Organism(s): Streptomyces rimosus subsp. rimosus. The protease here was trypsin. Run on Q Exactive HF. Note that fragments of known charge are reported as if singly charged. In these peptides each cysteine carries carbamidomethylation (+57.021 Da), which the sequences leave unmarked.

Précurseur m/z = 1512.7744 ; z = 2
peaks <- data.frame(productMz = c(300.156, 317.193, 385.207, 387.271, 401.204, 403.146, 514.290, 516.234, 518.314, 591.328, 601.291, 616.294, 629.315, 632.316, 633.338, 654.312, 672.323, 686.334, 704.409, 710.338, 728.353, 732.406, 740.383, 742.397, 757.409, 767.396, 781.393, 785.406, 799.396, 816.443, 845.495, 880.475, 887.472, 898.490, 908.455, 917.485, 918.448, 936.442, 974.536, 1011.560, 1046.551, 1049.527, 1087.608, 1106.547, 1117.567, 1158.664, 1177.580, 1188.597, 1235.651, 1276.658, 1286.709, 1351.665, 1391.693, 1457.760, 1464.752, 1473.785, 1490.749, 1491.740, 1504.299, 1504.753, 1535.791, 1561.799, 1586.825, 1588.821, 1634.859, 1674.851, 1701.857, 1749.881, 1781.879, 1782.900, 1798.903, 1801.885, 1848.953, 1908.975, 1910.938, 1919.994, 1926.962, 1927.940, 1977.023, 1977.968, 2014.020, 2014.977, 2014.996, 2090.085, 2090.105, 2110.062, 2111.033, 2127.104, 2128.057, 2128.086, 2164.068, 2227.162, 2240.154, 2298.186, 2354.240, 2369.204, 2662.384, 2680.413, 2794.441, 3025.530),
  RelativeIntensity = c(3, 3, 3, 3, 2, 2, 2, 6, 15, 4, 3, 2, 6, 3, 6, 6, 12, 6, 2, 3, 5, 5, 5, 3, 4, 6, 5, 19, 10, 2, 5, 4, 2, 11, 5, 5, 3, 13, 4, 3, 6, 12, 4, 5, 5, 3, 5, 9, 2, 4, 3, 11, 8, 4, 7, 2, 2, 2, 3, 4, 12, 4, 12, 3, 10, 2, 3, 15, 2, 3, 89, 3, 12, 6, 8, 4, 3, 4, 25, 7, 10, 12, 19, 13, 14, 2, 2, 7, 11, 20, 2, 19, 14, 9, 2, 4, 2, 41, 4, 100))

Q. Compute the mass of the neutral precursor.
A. 3023.534 Da, the result of (m/z minus 1.00728) times 2.

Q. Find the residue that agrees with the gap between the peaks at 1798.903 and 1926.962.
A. Observed difference: 128.059. Matching residue: glutamine (Q). Residue mass: 128.059.

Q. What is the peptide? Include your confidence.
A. LGVDTDALILSQPDNGEQALEIVDMLVR
ID confidence: very strong

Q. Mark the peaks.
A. y16 1798.903, b8 785.406, y4 518.314, y20 2240.154, b7 672.323, y14 1586.825, b9 898.490, y18 2014.020, y19 2127.104, y5 633.338, b8-H2O 767.396, b7-H2O 654.312, y17-H2O 1908.975, y6 732.406, y7 845.495, y9 1087.608, y8 974.536, a8 757.409, b9-H2O 880.475, y10 1158.664, y17 1926.962, b4 385.207, y11 1286.709, b10 1011.560, y15 1701.857, b6 601.291, DAL internal 300.156, y3 387.271, y16-NH3 1781.879, y19-NH3 2110.062, DTDA internal 403.146, TDAL internal 401.204